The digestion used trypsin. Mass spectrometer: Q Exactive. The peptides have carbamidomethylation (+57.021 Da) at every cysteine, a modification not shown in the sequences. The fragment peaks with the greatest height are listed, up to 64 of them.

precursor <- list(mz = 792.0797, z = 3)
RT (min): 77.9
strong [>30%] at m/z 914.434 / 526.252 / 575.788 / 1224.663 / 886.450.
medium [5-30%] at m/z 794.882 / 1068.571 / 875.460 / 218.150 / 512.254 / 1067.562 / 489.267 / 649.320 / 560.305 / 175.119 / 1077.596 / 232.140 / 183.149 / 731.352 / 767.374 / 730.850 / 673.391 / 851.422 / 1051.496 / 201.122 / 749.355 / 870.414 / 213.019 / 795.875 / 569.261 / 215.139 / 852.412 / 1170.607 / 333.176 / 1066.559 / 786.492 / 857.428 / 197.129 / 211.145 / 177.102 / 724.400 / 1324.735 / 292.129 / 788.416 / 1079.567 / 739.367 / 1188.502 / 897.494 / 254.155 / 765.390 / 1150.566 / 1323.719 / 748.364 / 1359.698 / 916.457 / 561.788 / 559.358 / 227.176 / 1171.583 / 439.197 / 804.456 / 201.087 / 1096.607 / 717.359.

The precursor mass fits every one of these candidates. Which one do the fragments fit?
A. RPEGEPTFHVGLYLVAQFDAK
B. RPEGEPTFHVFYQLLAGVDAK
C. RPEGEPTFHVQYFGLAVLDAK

RPEGEPTFHVFYQLLAGVDAK, option B.

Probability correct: 0.99
Assignments: 201.122 -> y2-NH3; 218.150 -> y2; 227.176 -> int. LL; 292.129 -> int. YQ; 333.176 -> y3; 439.197 -> int. FYQ; 489.267 -> y5; 526.252 -> b9^2+; 560.305 -> y6; 569.261 -> b5; 575.788 -> b10^2+; 649.320 -> b11^2+; 673.391 -> y7; 730.850 -> b12^2+; 731.352 -> b12^2+ iso1; 749.355 -> b7-H2O; 767.374 -> b7; 794.882 -> b13^2+; 851.422 -> b14^2+; 914.434 -> b8; 1051.496 -> b9; 1077.596 -> y10; 1150.566 -> b10; 1224.663 -> y11; 1323.719 -> y12